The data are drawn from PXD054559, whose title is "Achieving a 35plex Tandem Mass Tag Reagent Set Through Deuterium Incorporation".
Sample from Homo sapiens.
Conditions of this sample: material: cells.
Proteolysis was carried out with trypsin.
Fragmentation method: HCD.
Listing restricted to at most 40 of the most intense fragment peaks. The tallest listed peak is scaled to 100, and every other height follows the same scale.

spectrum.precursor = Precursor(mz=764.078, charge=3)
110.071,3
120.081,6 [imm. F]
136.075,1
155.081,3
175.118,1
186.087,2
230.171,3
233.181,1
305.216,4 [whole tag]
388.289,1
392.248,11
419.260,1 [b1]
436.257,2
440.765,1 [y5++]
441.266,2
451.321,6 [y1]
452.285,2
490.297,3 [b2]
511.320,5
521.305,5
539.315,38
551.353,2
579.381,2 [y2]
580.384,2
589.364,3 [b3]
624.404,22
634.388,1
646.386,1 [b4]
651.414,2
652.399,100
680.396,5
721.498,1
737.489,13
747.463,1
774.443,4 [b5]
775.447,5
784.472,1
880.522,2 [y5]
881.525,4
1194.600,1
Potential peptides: {"[+304.2071]-NAVGQMATDFAPGFQK[+304.2071]": "highly likely"}
Molecular formula: C90[13C]14H162N22[15N]4O29S
Calculated mass: 2289.2073 Da
Protein match: Importin-5 (IPO5, O00410)
Location: 421-436
Measured neutral mass: 2289.212 Da
Specificity: one end was not made by the enzyme